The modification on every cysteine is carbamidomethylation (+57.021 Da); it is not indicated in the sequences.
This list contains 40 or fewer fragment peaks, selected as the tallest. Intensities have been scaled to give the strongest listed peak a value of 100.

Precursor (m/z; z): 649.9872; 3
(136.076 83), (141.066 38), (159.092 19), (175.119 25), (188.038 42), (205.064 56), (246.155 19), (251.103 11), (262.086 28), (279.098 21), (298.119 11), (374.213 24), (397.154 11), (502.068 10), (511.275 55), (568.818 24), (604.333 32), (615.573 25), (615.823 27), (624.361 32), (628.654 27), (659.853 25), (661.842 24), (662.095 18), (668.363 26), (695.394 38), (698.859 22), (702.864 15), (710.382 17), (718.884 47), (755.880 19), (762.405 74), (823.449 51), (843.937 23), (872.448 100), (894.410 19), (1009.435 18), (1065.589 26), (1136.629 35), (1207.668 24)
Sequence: GM(ox)GYSTQAAK(gg)QALHQAR
Reliability: secure
PTMs: oxidation on M2 and a diglycine remnant of ubiquitin on K10; Precursor mass error: +0.9 ppm; Cleavages seen: 15 of 16; Species: Mus musculus; Observed mass: 1946.940 Da; Stretches of unproven order: G1-M2
Labelled peaks: {"136.076": "imm. Y", "141.066": "b(2)-CH4SO+", "175.119": "y(1)+", "205.064": "b(2)+", "246.155": "y(2)+", "251.103": "int YS", "262.086": "b(3)+", "374.213": "y(3)+", "511.275": "y(4)+", "568.818": "y(9)++", "604.333": "y(10)++", "624.361": "y(5)+", "628.654": "precursor-CH4SO+++", "659.853": "y(11)-NH3++", "668.363": "y(11)++", "695.394": "y(6)+", "710.382": "y(12)-NH3++", "718.884": "y(12)++", "762.405": "y(13)++", "823.449": "y(7)+", "843.937": "y(14)++", "872.448": "y(15)++", "1065.589": "y(8)+", "1136.629": "y(9)+", "1207.668": "y(10)+"}

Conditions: The sample material stems from Mus musculus. Recorded for this sample: material: macrophages; treatment: interleukin-4; extract: K-ε-GG ubiquitin remnant peptide enrichment. Protein cleavage by trypsin. Instrument: Q Exactive (fragmentation by HCD).